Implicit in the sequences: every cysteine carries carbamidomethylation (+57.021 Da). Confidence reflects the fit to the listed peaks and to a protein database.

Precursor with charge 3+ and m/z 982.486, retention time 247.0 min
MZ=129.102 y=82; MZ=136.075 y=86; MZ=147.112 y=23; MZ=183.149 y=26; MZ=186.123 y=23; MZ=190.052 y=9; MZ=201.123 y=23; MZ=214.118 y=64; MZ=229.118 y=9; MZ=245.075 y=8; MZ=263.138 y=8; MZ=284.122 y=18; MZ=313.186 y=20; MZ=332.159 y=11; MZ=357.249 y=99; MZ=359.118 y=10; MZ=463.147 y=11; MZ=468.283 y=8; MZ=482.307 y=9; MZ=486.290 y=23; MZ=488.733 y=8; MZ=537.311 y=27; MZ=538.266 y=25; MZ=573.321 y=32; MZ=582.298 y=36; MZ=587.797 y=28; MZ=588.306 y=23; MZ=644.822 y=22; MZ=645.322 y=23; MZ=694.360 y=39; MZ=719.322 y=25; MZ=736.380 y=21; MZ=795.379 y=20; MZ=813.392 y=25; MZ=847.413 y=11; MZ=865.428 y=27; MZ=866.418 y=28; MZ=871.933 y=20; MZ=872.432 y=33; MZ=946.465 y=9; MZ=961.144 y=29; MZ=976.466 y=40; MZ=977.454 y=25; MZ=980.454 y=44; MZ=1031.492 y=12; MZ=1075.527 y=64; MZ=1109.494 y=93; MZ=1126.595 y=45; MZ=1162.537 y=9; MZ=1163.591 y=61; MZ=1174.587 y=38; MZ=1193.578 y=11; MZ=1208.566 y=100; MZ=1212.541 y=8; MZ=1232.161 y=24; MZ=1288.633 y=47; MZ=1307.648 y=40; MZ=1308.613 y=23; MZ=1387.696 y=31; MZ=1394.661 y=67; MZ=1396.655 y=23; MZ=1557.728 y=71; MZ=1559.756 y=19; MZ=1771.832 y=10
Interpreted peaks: {"147.11": "y1 +K", "357.25": "y3 +PL", "486.29": "y4 +E", "573.32": "y5 +S", "736.38": "y6 +Y", "865.43": "y7 +E", "980.45": "y8 +D", "1109.49": "y9 +E", "1208.57": "y10 +V", "1394.66": "y12 +SV", "1557.73": "y13 +Y", "229.12": "b2 +DL", "813.39": "b7", "976.47": "b8 +Y", "488.73": "b8++", "1075.53": "b9 +V", "538.27": "b9++", "1174.59": "b10 +V", "587.80": "b10++", "1288.63": "b11 +N", "644.82": "b11++", "1387.70": "b12 +V", "694.36": "b12++", "129.10": "y1-H2O", "468.28": "y4-H2O", "847.41": "y7-H2O", "645.32": "y11-H2O++", "795.38": "b7-H2O", "1031.49": "b18-H2O++", "201.12": "a2", "186.12": "int. VN-CO", "214.12": "int. VN", "245.08": "int. ED", "263.14": "int. YV", "313.19": "int. VVN", "719.32": "int. PETEYV", "136.08": "Y immonium"}
What it could be:
1. DLKPETEYVVNVYSVVEDEYSEPLK isolated at M+1 (prob. 90%)
Modifications: none
Matched intensity: 70%
Bond coverage: 17 of 24
Protein: Collagen alpha-1(XII) chain (COL12A1, Q99715)
Protein positions: 1443-1467
Species: Homo sapiens

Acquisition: Sample origin: Homo sapiens. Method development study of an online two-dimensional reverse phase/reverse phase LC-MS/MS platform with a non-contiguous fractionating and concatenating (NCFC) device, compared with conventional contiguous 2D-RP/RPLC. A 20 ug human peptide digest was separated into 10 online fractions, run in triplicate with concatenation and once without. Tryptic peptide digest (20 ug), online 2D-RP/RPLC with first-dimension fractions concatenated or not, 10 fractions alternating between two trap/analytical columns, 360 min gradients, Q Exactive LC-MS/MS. Protease for the digest: trypsin. Fragmentation technique: HCD.